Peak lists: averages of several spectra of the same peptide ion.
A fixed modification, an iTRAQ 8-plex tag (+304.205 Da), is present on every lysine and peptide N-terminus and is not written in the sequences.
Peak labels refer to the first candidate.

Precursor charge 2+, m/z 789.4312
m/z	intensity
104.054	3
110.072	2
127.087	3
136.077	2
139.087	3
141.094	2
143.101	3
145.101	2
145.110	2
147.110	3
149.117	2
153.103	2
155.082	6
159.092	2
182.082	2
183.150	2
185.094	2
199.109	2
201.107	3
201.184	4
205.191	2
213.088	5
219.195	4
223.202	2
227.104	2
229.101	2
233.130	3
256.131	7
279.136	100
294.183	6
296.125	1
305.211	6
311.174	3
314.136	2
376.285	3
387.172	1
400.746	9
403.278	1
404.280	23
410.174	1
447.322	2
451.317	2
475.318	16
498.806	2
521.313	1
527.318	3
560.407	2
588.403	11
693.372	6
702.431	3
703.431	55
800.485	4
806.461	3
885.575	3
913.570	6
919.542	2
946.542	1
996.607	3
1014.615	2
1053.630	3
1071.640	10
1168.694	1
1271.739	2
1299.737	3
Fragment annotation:
182.082 → y1 +Y
279.136 → y2 +P
410.174 → y3 +M
404.280 → b1 +V
475.318 → b2 +A
588.403 → b3 +L
703.431 → b4 +D
800.485 → b5 +P
913.570 → b6 +L
1014.615 → b7 +T
1071.640 → b8 +G
1168.694 → b9 +P
1299.737 → b10 +M
996.607 → b7-H2O
1053.630 → b8-H2O
376.285 → a1
447.322 → a2
560.407 → a3
885.575 → a6
1271.739 → a10
127.087 → int. GP-CO
155.082 → int. GP
185.094 → int. DP-CO
201.107 → int. PM-CO
213.088 → int. DP
229.101 → int. PM
256.131 → int. TGP
387.172 → int. TGPM
104.054 → Imm-M
136.077 → Imm-Y
305.211 → cleaved tag
ID: VALDPLTGPMPY - secure, 99%
Modified residues: only the fixed ones; Formula: C66[13C]7H116N15[15N]O20S; Intensity explained: 77%; Protein match: Succinate--CoA ligase [ADP-forming] subunit beta (sucC, P0A836); Species: Escherichia coli; Stretches of unproven order: none

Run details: Taxon: Escherichia coli. Ion dissociation was performed by HCD.